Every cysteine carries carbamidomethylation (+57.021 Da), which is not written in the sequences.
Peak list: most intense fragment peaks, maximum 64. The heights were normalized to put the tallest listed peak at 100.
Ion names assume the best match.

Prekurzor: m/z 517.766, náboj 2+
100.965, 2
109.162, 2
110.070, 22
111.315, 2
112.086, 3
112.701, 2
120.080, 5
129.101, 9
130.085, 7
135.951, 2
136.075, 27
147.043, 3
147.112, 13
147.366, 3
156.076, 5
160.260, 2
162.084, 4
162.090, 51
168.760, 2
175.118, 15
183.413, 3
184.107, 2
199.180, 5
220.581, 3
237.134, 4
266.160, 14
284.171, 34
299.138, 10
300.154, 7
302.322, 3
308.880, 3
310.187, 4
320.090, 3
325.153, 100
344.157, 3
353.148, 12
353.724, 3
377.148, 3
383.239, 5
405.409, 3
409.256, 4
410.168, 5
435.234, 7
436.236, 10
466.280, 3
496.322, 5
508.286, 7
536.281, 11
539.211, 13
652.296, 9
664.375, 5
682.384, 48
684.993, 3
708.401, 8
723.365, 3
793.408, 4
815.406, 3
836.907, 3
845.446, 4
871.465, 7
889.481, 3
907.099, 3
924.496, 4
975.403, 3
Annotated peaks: y1 +K = 147.112, y2 +H = 284.171, y3 +V = 383.239, y4 +L = 496.322, y6 +GE = 682.384, y7 +Y = 845.446, b2 +(+26.02)-YY = 353.148, b3 +G = 410.168, b4 +E = 539.211, b5 +L = 652.296, y1-H2O = 129.101, y1-NH3 = 130.085, y2-H2O = 266.160, y6-H2O = 664.375, a1 = 162.090, a2 = 325.153, internal-VH = 237.134, internal-GEL = 300.154, H immonium = 110.070, Y immonium = 136.075
Best hit: (+26.02)-YYGELVHK
Posterior probability: 0.45
Lower-ranked matches: something unlisted - 0.55
Observed mass: 1033.517 Da

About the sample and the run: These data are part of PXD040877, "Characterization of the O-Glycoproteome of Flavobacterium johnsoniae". The sample was prepared from Flavobacterium johnsoniae UW101. Experimental condition: strain: UW101; material: soluble fraction; extract: SDS-PAGE gel bands, trypsin digest. Proteins were proteolysed with trypsin. Analysis was carried out on Orbitrap Fusion Lumos.